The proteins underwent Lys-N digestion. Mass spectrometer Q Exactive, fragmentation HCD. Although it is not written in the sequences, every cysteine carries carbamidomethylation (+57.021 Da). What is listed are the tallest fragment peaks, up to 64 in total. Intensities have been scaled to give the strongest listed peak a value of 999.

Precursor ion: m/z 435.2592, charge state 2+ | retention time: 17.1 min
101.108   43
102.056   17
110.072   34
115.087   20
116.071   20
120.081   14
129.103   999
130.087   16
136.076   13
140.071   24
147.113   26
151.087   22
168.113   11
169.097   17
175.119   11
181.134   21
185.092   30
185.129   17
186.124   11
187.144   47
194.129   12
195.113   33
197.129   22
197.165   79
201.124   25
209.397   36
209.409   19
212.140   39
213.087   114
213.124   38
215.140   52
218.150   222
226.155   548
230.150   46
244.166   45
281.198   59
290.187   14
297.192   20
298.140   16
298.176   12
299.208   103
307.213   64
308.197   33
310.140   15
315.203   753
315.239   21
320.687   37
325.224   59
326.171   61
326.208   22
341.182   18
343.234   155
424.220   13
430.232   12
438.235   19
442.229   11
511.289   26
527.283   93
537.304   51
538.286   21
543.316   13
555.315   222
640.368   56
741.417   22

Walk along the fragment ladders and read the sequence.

The precursor at m/z 435.2592 with charge 2+ has a neutral mass of 868.504 Da.

y series, read from the C-terminus, starting from water plus a proton (19.018):
y2 218.150: +199.132 = a gap that may be A + K (this step gives no order)
y3 315.203: +97.053 = P
y4 430.232: +115.029 = D
y5 527.283: +97.051 = P
y6 640.368: +113.085 = L/I
y7 741.417: +101.049 = T
MH+ exceeds the last y ion by 128.09, corresponding to K

b series, reading in from the N-terminus, initial value a proton (1.007):
b2 230.150: +229.143 = a gap that may be K + T (this step gives no order)
b3 343.234: +113.084 = L/I
b5 555.315: +212.081 = a gap that may be D + P (this step gives no order)
MH+ - H2O - last b ion: 296.19 = unidentified residues

These singly charged ions give only part of the sequence: KTLPDP<gap 199.132>. Mass does not tell L from I, so L stands for either.

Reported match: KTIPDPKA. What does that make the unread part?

KA accounts for the 199.132 gap (calc. 199.132).
Total: 868.502 Da calculated, 868.504 Da from the precursor.

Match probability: 0.99
Peak identities: 315.203 is y3, 226.155 is internal PK, 218.150 is y2, 555.315 is b5, 343.234 is b3, 213.087 is internal PD, 527.283 is y5, 326.171 is internal IPD, 325.224 is b3-H2O, 640.368 is y6, 215.140 is internal TI, 537.304 is b5-H2O, 187.144 is internal TI-CO, 230.150 is b2, 101.108 is a1, 212.140 is b2-H2O, 213.124 is b2-NH3, 320.687 is y6(2+), 185.092 is internal PD-CO, 201.124 is y2-NH3, 197.129 is internal TI-H2O, 326.208 is b3-NH3, 741.417 is y7, 538.286 is b5-NH3, 315.239 is a3, 297.192 is y3-H2O, 438.235 is internal PDPK, 341.182 is internal DPK, 310.140 is internal PDP, 298.176 is y3-NH3, 430.232 is y4